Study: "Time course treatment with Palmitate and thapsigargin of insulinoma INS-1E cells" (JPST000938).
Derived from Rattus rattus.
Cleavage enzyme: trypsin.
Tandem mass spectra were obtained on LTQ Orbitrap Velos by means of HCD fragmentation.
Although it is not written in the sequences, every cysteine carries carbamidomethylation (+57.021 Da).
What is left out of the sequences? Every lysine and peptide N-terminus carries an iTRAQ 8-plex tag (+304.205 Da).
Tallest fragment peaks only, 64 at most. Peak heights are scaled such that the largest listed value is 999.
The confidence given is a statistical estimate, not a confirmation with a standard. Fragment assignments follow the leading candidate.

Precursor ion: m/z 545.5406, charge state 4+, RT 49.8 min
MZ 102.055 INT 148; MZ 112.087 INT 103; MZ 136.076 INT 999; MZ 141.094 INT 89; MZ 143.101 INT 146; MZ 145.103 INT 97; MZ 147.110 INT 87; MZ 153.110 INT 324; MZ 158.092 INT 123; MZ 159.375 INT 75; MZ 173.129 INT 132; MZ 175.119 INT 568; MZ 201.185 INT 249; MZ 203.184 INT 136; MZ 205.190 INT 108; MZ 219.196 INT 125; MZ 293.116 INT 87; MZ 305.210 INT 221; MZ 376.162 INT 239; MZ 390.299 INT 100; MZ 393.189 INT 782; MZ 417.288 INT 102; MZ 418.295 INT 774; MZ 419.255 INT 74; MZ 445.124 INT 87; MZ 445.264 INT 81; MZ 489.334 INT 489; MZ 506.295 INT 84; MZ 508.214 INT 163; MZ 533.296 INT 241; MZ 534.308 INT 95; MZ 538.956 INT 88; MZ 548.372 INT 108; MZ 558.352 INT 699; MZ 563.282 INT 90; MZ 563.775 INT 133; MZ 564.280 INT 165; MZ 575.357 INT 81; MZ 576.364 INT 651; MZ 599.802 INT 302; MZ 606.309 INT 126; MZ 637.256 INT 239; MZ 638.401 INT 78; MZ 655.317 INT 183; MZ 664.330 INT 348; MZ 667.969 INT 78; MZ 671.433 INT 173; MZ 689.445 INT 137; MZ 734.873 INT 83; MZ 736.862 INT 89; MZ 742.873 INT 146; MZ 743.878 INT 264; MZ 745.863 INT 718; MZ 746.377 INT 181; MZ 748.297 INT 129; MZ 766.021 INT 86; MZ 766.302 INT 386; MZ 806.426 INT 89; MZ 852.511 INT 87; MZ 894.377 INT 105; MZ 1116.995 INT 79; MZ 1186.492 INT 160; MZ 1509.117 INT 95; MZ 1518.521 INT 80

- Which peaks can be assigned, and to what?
  136.08 imm(Y); 393.19 y_2; 418.30 b_1; 745.86 y_8^2; 558.35 b_3-H2O; 576.36 b_3; 175.12 y_1; 489.33 b_2; 766.30 y_5; 664.33 y_7^2; 599.80 y_6^2; 376.16 y_2-NH3; 637.26 y_4; 305.21 intact tag; 655.32 y_7-H2O^2; 746.38 y_8^2 M+1; 671.43 b_4-H2O; 564.28 y_10^3; 508.21 y_3; 102.06 imm(E); 689.45 b_4; 748.30 y_5-H2O; 158.09 y_1-NH3; 548.37 a_3; 112.09 imm(R-NH3); 390.30 a_1; 736.86 y_8-H2O^2; 806.43 internal-KEED; 293.12 internal-YE; 852.51 b_5

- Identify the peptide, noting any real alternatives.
  LASIYEKEEDW[Dioxidation]R [very likely]

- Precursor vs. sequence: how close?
  The calculated m/z is 545.5427, so the error is -3.9 ppm.